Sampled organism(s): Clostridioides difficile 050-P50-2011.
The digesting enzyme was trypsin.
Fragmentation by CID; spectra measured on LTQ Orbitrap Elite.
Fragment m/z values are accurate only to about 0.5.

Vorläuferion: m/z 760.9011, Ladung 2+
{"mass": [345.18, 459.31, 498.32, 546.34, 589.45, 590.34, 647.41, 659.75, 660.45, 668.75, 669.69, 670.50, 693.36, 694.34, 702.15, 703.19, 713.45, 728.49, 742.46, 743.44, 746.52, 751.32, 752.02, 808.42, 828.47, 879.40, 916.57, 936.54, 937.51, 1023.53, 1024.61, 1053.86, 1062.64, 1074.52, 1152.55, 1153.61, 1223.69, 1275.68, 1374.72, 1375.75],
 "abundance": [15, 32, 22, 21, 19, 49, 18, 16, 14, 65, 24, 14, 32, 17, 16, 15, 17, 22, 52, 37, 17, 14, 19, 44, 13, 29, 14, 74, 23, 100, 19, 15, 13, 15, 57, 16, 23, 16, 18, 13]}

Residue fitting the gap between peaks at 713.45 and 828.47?
The residue matching the gap of 115.02 is aspartate (D), residue mass 115.03.

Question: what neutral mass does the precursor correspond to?
(m/z − 1.00728) × 2 = 1519.788 Da.

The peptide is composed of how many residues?
Its length is 15 residues.

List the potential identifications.
AILAESGADFSNVVK [99%]

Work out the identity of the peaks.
{"y10": 1023.53, "y9": 936.54, "y13^2": 668.75, "y11": 1152.55, "y7": 808.42, "y4": 459.31, "y6": 693.36, "y8": 879.40, "y9+i": 937.51, "y12": 1223.69, "b5": 498.32, "y5": 546.34, "y10+i": 1024.61, "prec-18^2": 752.02, "b14": 1374.72, "b8": 713.45, "y6+i": 694.34, "y11+i": 1153.61, "b13": 1275.68, "y3": 345.18, "b9": 828.47, "b11": 1062.64, "b14+i": 1375.75}

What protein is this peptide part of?
Aminoacrylate/iminopropionate hydrolase/deaminase (yabJ, A0A031WH02), residues 61 to 75.

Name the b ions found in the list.
b5, b8, b9, b11, b13 and b14.

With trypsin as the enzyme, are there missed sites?
Missed cleavages: none.

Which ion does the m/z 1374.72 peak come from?
At m/z 1374.72: b14, corresponding to the first 14 residues (AILAESGADFSNVV), charge 1+.